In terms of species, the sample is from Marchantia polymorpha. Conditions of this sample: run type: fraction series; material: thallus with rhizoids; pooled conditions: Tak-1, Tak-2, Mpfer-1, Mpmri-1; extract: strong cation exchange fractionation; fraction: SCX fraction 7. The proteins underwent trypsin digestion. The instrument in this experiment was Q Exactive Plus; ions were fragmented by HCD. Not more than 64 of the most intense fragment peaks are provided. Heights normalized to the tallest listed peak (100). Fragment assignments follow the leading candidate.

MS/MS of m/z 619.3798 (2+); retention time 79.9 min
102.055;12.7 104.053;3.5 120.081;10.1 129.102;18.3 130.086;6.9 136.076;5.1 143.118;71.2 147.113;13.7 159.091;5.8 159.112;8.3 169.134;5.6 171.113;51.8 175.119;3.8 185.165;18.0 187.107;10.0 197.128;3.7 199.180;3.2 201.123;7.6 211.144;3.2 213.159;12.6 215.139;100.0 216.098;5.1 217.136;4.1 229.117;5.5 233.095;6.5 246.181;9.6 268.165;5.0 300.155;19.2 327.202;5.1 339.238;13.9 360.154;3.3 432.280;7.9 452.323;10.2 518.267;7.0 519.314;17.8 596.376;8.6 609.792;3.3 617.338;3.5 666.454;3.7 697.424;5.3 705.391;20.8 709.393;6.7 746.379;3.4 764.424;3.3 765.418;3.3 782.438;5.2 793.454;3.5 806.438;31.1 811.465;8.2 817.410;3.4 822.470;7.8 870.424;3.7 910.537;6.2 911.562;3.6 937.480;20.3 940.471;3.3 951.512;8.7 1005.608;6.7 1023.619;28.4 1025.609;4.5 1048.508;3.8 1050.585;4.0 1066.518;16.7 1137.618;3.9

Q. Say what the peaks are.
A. 215.139 y2, 666.454 y6, 911.562 y9, 1025.609 y10, 213.159 b2, 327.202 b3, 782.438 b8, 910.537 b9, 1023.619 b10, 197.128 y2-H2O, 764.424 b8-H2O, 765.418 b8-NH3, 1005.608 b10-H2O, 185.165 a2, 339.238 int(PIK), 360.154 int(NTGS), 452.323 int(PIKI)

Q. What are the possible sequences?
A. VLNTGSPIKIPV (99%)

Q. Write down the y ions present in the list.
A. y2, y6, y9 and y10.

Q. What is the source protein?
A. ATP synthase subunit beta (AXG93_1502s1050, A0A176WFE7), residues 154 to 165.

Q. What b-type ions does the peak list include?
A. b2, b3, b8, b9 and b10.